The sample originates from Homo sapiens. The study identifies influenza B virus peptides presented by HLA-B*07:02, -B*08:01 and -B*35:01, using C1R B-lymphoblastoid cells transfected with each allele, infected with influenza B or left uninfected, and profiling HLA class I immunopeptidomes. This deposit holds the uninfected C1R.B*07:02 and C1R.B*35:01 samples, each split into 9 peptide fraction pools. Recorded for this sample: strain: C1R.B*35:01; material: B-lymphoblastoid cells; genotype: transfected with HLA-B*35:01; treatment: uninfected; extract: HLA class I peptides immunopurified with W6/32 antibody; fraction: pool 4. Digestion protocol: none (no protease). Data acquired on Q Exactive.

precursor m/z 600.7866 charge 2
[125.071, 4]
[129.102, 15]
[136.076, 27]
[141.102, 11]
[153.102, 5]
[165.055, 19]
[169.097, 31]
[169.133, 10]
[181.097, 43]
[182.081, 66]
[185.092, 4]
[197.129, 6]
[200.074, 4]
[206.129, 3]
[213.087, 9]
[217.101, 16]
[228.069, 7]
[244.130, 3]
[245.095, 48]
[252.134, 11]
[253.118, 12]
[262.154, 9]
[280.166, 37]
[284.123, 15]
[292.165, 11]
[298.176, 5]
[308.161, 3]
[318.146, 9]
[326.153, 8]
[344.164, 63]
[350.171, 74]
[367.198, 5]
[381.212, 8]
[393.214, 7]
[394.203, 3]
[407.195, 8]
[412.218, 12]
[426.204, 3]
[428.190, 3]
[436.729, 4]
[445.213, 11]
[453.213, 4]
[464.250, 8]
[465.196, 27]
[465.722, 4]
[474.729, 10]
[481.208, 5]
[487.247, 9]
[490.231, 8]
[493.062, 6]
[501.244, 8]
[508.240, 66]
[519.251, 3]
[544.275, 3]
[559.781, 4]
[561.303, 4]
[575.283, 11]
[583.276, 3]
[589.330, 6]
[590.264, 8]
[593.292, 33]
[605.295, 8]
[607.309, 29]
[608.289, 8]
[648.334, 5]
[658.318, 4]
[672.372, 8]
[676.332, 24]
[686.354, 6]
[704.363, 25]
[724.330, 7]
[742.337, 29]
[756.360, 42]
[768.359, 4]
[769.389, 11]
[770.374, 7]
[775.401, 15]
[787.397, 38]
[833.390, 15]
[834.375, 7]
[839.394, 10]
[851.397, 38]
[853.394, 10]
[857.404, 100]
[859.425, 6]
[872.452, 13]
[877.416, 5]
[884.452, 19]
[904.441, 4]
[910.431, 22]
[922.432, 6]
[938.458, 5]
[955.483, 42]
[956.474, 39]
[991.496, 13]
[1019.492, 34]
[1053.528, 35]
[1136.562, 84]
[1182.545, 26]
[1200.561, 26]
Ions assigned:
| m/z | ion |
|---|---|
| 136.076 | imm. Y |
| 141.102 | internal PA-CO |
| 169.097 | internal PA |
| 169.133 | internal PV-CO |
| 181.097 | b2-CH4SO |
| 182.081 | y1 |
| 185.092 | internal DP-CO |
| 197.129 | internal PV |
| 213.087 | internal DP |
| 217.101 | a2 |
| 244.130 | internal KD |
| 245.095 | b2 |
| 253.118 | y2 |
| 280.166 | b3-CH4SO |
| 284.123 | internal DPA |
| 292.165 | internal YK |
| 298.176 | internal PVT |
| 326.153 | b3-H2O |
| 344.164 | b3 |
| 350.171 | y3 |
| 381.212 | b4-CH4SO |
| 393.214 | internal TYK |
| 407.195 | internal YKD |
| 412.218 | internal KDPA |
| 426.204 | b7++ |
| 445.213 | b4 |
| 465.196 | y4 |
| 465.722 | b8-H2O++ |
| 474.729 | b8++ |
| 501.244 | b9-H2O++ |
| 508.240 | internal TYKD |
| 544.275 | b5-CH4SO |
| 575.283 | y5-H2O |
| 590.264 | b5-H2O |
| 593.292 | y5 |
| 672.372 | b6-CH4SO |
| 704.363 | internal PVTYKD |
| 756.360 | y6 |
| 787.397 | b7-CH4SO |
| 833.390 | b7-H2O |
| 834.375 | b7-NH3 |
| 839.394 | y7-H2O |
| 851.397 | b7 |
| 857.404 | y7 |
| 884.452 | b8-CH4SO |
| 938.458 | y8-H2O |
| 955.483 | b9-CH4SO |
| 956.474 | y8 |
| 991.496 | a9 |
| 1019.492 | b9 |
| 1053.528 | y9 |
| 1200.561 | precursor |
Candidate peptides:
#1 M[Oxidation]PVTYKDPAY | 99%
Modifications: oxidation on M1
Formula: C55H81N11O17S
Calculated monoisotopic mass: 1199.5533 Da
Share of listed intensity explained: 71%
Backbone bonds with an ion: 9 of 9
From protein: Small ribosomal subunit protein bS18m (MRPS18C, Q9Y3D5)
Protein positions: 120-129
Neutral mass: 1199.559 Da
Order taken from the database: none